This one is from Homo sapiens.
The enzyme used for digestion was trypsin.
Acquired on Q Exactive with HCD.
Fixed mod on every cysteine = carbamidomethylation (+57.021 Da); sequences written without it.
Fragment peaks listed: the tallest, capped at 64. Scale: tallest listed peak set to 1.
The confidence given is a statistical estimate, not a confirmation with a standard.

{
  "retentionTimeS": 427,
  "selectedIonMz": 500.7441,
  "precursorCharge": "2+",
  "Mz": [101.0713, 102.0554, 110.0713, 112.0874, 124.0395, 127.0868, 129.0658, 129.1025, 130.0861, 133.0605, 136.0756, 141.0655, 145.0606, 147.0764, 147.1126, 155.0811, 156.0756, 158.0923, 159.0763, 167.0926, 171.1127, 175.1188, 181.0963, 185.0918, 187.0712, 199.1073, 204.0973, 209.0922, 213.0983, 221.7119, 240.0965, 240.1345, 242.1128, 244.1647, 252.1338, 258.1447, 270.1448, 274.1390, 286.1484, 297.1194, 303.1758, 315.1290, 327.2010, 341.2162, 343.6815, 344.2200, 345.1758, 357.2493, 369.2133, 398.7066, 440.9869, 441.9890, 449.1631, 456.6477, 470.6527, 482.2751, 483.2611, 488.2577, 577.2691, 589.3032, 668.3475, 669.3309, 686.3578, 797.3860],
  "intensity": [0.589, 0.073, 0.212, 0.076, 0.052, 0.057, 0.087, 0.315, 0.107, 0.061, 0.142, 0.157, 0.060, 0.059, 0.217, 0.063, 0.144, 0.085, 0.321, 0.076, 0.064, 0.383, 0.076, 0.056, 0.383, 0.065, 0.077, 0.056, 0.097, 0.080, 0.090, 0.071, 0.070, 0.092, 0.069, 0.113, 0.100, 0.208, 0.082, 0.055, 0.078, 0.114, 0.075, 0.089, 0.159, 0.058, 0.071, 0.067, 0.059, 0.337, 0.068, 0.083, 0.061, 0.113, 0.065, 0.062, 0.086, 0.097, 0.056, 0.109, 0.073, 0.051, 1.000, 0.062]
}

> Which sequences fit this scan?
GEQPTGQQR, probability 0.99

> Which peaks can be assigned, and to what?
* 175.1188 = y1
* 303.1758 = y2
* 488.2577 = y4
* 589.3032 = y5
* 686.3578 = y6
* 343.6815 = y6++
* 187.0712 = b2
* 315.1290 = b3
* 158.0923 = y1-NH3
* 286.1484 = y2-NH3
* 668.3475 = y6-H2O
* 669.3309 = y6-NH3
* 797.3860 = y7-NH3
* 398.7066 = y7-H2O++
* 297.1194 = b3-H2O
* 159.0763 = a2
* 171.1127 = int(PT-CO)
* 181.0963 = int(PT-H2O)
* 199.1073 = int(PT)
* 101.0713 = imm Q
* 102.0554 = imm E
* 112.0874 = imm R-NH3

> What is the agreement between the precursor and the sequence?
The mass error is +0.3 ppm, as the calculated m/z is 500.7440.

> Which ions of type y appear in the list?
y1, y2, y4, y5 and y6.